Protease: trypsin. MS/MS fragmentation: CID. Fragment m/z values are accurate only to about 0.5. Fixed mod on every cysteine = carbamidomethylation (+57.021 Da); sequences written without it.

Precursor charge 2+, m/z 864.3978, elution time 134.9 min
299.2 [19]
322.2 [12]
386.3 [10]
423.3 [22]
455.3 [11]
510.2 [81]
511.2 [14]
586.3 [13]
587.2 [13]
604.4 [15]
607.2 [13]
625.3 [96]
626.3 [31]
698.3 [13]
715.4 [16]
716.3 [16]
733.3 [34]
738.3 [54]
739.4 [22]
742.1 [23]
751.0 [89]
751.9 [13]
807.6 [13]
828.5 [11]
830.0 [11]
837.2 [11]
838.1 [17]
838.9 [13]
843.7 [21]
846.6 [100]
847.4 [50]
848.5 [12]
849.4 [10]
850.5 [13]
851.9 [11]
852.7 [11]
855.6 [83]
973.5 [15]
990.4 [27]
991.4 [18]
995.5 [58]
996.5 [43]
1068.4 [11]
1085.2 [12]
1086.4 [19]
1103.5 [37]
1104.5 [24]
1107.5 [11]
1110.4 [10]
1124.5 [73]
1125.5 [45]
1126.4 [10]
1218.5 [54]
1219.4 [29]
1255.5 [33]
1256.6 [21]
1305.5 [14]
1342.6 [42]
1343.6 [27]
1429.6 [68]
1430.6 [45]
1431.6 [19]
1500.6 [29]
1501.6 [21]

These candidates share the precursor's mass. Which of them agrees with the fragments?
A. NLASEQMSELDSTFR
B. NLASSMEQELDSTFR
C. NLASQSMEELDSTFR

B.

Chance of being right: 99%
Fragment annotation:
ion	m/z
y5	625.3
y13++	751.0
precursor-H2O++	855.6
y4	510.2
y9	1124.5
y12	1429.6
y8	995.5
y6	738.3
b11	1218.5
y12 iso1	1430.6
y9 iso1	1125.5
y8 iso1	996.5
y11	1342.6
b10	1103.5
b7	733.3
y10	1255.5
y5 iso1	626.3
b11 iso1	1219.4
y13	1500.6
b9	990.4
y11 iso1	1343.6
b10 iso1	1104.5
y6 iso1	739.4
y3	423.3
y10 iso1	1256.6
y13 iso1	1501.6
b3	299.2
b10-NH3	1086.4
b9 iso1	991.4
b7-NH3	716.3
y12++ or b7-H2O	715.4
b6	604.4
y4 iso1	511.2
b12	1305.5
y5-H2O	607.2
y14++	807.6
b6-H2O	586.3
y2	322.2
y9-NH3	1107.5
b5-H2O	455.3